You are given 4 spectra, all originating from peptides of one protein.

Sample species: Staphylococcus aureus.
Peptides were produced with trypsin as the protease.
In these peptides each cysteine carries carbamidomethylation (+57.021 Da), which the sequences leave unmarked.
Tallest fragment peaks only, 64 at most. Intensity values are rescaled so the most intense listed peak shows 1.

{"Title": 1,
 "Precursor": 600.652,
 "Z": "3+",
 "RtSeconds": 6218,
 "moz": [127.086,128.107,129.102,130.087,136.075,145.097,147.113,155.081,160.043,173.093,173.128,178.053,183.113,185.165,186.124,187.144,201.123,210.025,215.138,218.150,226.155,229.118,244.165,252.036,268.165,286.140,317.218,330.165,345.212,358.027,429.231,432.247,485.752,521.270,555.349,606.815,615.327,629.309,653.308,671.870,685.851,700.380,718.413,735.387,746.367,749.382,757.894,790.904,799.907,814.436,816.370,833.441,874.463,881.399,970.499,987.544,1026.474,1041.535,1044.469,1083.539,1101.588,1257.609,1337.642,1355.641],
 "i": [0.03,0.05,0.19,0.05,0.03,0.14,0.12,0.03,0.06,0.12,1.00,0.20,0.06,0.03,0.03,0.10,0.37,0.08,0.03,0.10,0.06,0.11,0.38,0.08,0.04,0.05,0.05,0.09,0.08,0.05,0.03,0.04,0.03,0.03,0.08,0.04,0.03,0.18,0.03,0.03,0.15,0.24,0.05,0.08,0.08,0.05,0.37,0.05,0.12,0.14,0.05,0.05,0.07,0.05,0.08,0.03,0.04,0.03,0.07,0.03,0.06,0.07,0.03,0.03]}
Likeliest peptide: ATIDGLQNLKNAEDVAK, probability 99%
Ion assignments:
* 147.113 = y1
* 218.150 = y2
* 317.218 = y3
* 432.247 = y4
* 746.367 = y7
* 874.463 = y8
* 987.544 = y9
* 1101.588 = y10
* 615.327 = y11++
* 671.870 = y12++
* 700.380 = y13++
* 757.894 = y14++
* 814.436 = y15++
* 173.093 = b2
* 129.102 = y1-H2O
* 130.087 = y1-NH3
* 201.123 = y2-NH3
* 606.815 = y11-NH3++
* 749.382 = y14-NH3++
* 155.081 = b2-H2O
* 268.165 = b3-H2O
* 145.097 = a2
* 286.140 = int. IDG
Likely co-fragmented peptide: SIEVISEAHDYPITPK [z=3] - y2 244.165, b3 330.165, y3 345.212, b4 429.231, y5 555.349, y6 718.413, y7 833.441, y8 970.499, y9 1041.535, y11 1257.609

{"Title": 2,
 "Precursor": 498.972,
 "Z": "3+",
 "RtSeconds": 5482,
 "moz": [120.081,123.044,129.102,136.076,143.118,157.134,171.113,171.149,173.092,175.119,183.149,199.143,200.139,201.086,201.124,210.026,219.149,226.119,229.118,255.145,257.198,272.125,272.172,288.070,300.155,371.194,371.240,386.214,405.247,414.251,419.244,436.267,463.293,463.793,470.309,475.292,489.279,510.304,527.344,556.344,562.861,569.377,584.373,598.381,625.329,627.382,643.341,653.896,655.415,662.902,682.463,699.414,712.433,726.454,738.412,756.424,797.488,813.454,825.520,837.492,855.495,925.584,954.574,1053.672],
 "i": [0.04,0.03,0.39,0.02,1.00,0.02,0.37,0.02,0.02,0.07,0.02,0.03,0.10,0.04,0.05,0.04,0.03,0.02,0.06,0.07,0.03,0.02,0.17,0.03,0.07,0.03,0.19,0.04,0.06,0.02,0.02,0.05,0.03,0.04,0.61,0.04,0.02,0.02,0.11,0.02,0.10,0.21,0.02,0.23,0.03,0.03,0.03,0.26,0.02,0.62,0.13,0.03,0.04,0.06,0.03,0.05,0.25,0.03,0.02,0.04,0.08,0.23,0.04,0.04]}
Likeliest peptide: AVEAAKKDLVVVPR, probability 99%
Ion assignments:
* 175.119 = y1
* 272.172 = y2
* 371.240 = y3
* 470.309 = y4
* 569.377 = y5
* 682.463 = y6
* 797.488 = y7
* 925.584 = y8
* 463.293 = y8++
* 1053.672 = y9
* 527.344 = y9++
* 562.861 = y10++
* 598.381 = y11++
* 662.902 = y12++
* 712.433 = y13++
* 475.292 = y13+++
* 171.113 = b2
* 300.155 = b3
* 371.194 = b4
* 813.454 = b8
* 255.145 = y2-NH3
* 653.896 = y12-H2O++
* 143.118 = a2
* 171.149 = int. VV-CO
* 173.092 = int. EA-CO
* 199.143 = int. VV
* 200.139 = int. AK
* 201.086 = int. EA
* 201.124 = int. VE-CO
* 229.118 = int. VE
* 257.198 = int. KK
* 272.125 = int. EAA

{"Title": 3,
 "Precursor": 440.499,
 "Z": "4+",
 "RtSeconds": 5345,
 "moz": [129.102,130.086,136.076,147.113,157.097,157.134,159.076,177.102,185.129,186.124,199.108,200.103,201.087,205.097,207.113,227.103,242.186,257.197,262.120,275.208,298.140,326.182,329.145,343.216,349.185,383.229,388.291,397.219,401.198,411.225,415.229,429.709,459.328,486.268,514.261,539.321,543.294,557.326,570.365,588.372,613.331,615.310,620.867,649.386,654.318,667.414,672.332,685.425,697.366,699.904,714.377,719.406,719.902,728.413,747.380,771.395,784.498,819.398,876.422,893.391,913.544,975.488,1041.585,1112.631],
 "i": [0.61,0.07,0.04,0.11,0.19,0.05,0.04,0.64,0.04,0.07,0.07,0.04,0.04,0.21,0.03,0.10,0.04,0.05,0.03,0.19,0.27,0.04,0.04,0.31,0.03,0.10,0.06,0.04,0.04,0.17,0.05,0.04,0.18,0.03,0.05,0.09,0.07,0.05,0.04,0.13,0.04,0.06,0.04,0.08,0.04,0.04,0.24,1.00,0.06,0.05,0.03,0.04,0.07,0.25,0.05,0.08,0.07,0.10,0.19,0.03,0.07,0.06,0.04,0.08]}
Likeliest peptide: VGFGTGKAQEVPEAIKK, probability 99%
Ion assignments:
* 147.113 = y1
* 275.208 = y2
* 388.291 = y3
* 459.328 = y4
* 588.372 = y5
* 685.425 = y6
* 343.216 = y6++
* 784.498 = y7
* 913.544 = y8
* 1041.585 = y9
* 1112.631 = y10
* 620.867 = y11++
* 699.904 = y13++
* 728.413 = y14++
* 157.097 = b2
* 975.488 = b10
* 130.086 = y1-NH3
* 257.197 = y2-H2O
* 570.365 = y5-H2O
* 667.414 = y6-H2O
* 719.406 = y14-H2O++
* 719.902 = y14-NH3++
* 129.102 = a2
* 157.134 = int. AI-CO
* 159.076 = int. GT
* 177.102 = int. GF-CO
* 185.129 = int. AI
* 186.124 = int. GK
* 199.108 = int. PE-CO
* 200.103 = int. AQ
* 201.087 = int. EA
* 205.097 = int. GF
* 227.103 = int. PE
* 242.186 = int. IK
* 262.120 = int. GFG
* 298.140 = int. PEA
* 329.145 = int. AQE
* 411.225 = int. PEAI
* 539.321 = int. PEAIK

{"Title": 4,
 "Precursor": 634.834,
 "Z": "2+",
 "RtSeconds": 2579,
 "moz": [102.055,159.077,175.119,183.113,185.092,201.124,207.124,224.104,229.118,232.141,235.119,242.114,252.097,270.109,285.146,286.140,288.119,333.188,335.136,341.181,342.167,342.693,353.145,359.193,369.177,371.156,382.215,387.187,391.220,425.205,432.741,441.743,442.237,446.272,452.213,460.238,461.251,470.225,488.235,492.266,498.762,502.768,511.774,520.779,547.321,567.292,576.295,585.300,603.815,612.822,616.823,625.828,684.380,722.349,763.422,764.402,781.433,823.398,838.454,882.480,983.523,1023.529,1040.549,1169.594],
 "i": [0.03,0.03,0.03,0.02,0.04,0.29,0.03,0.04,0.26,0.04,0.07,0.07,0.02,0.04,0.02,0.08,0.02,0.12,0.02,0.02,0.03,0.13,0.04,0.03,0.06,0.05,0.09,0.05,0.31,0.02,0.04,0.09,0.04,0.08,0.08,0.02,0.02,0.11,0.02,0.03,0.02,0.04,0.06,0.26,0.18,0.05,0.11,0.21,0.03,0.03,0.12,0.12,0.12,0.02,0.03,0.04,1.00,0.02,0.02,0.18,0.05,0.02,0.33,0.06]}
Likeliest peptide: VEGTTPHTITGR, probability 99%
Ion assignments:
* 175.119 = y1
* 232.141 = y2
* 333.188 = y3
* 446.272 = y4
* 547.321 = y5
* 684.380 = y6
* 342.693 = y6++
* 781.433 = y7
* 391.220 = y7++
* 882.480 = y8
* 441.743 = y8++
* 983.523 = y9
* 492.266 = y9++
* 1040.549 = y10
* 520.779 = y10++
* 1169.594 = y11
* 585.300 = y11++
* 229.118 = b2
* 286.140 = b3
* 387.187 = b4
* 488.235 = b5
* 722.349 = b7
* 823.398 = b8
* 763.422 = y7-H2O
* 764.402 = y7-NH3
* 382.215 = y7-H2O++
* 432.741 = y8-H2O++
* 1023.529 = y10-NH3
* 511.774 = y10-H2O++
* 576.295 = y11-H2O++
* 369.177 = b4-H2O
* 470.225 = b5-H2O
* 201.124 = a2
* 359.193 = a4
* 460.238 = a5
* 625.828 = parent-H2O++
* 159.077 = int. GT
* 207.124 = int. PH-CO
* 235.119 = int. PH
* 270.109 = int. EGT-H2O
* 288.119 = int. EGT
* 102.055 = imm(E)

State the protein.
Small ribosomal subunit protein uS5 (rpsE, P66578).

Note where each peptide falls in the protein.
VGFGTGKAQEVPEAIKK (46-62), AVEAAKKDLVVVPR (63-76), VEGTTPHTITGR (77-88), ATIDGLQNLKNAEDVAK (139-155).

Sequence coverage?
Coverage = 60/166 residues = 36%.